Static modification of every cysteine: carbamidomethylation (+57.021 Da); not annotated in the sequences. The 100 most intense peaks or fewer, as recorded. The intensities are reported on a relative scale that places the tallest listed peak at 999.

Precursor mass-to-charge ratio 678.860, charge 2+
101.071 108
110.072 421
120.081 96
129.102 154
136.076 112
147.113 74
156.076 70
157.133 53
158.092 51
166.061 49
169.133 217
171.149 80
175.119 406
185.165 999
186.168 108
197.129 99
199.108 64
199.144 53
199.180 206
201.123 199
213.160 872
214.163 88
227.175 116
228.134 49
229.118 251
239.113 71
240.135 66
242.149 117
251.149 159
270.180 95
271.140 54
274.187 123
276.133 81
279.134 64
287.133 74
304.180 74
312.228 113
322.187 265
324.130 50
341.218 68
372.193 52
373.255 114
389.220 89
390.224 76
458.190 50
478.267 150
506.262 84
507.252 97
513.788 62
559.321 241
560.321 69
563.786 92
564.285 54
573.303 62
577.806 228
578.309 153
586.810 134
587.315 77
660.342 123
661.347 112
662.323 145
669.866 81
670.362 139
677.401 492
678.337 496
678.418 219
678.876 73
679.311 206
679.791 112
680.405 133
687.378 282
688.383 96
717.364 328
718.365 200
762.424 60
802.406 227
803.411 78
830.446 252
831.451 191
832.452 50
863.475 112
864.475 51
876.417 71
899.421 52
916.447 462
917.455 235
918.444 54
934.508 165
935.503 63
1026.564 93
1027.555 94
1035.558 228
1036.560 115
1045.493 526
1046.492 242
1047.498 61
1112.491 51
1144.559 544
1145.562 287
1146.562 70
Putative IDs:
1. LVVENDQGEVVR: very strong
PTMs: none; Chemical formula: C57H97N17O21; Calculated monoisotopic mass: 1355.7045 Da; Matched intensity: 44%; Bonds covered: 9 of 11; Observed mass: 1355.705 Da
Ion assignments: 185.165 (a2), 213.160 (b2), 1144.559 (y10), 1045.493 (y9), 916.447 (y8), 175.119 (y1), 1145.562 (y10 M+1), 687.378 (y6), 229.118 (internal VE), 1046.492 (y9 M+1), 559.321 (y5), 917.455 (y8 M+1), 802.406 (y7), 201.123 (internal VE-CO), 274.187 (y2), 373.255 (y3), 312.228 (b3), 101.071 (immonium Q), 186.168 (a2 M+1), 688.383 (y6 M+1), 214.163 (b2 M+1), 171.149 (internal VV-CO), 803.411 (y7 M+1), 1146.562 (y10 M+2), 560.321 (y5 M+1), 1047.498 (y9 M+2), 199.144 (internal VV), 899.421 (y8-NH3), 158.092 (y1-NH3), 458.190 (internal VEND)
Probably co-isolated: ALHTATFQALQR/2 at m/z 678.87, with 322.187 (b3), 762.424 (y6), 863.475 (y7), 934.508 (y8), 1035.558 (y9)

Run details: The sample material stems from Homo sapiens. Conditions of this sample: material: peripheral blood mononuclear cell nuclear extract; treatment: none (nuclear proteome); extract: nuclear extract, FASP digest; method: label-free, SAX fractionation; fraction: SAX pH 11. Method used for fragmentation: HCD.